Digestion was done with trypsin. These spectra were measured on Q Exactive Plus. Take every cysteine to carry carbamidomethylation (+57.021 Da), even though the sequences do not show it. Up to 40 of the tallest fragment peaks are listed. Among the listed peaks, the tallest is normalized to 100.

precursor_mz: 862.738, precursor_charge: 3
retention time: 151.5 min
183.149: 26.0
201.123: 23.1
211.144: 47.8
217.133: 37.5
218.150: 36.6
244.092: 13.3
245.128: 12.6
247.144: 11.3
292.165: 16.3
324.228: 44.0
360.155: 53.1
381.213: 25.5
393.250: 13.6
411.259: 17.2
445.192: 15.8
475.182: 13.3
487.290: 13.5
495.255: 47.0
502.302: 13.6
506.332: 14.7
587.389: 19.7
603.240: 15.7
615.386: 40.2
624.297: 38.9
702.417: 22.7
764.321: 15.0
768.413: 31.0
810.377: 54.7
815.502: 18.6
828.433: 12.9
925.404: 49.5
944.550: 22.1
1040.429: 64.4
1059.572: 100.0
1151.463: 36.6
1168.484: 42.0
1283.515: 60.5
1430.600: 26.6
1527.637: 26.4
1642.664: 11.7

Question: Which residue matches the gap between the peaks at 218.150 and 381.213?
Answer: A difference of 163.063 is observed; it matches tyrosine (Y), residue mass 163.063.

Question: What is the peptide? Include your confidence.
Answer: KYPIISIEDPFDQDDWENYAK
Est. probability: 99%

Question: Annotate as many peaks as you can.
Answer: 183.149 int. PI-CO, 201.123 y(2)-NH3, 211.144 int. PI, 217.133 int. PF-CO, 218.150 y(2), 244.092 int. DQ, 245.128 int. PF, 292.165 b(2), 324.228 int. PII, 360.155 int. DPF, 381.213 y(3), 411.259 int. PIIS, 445.192 int. SIED, 475.182 int. DPFD, 487.290 int. YPII, 495.255 y(4), 502.302 b(4), 587.389 a(5), 603.240 int. PFDQD, 615.386 b(5), 624.297 y(5), 702.417 b(6), 764.321 y(12) 2+, 810.377 y(6), 815.502 b(7), 925.404 y(7), 944.550 b(8), 1040.429 y(8), 1059.572 b(9), 1151.463 y(9)-NH3, 1168.484 y(9), 1283.515 y(10), 1527.637 y(12), 1642.664 y(13)

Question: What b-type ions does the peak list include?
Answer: b2, b4, b5, b6, b7, b8 and b9.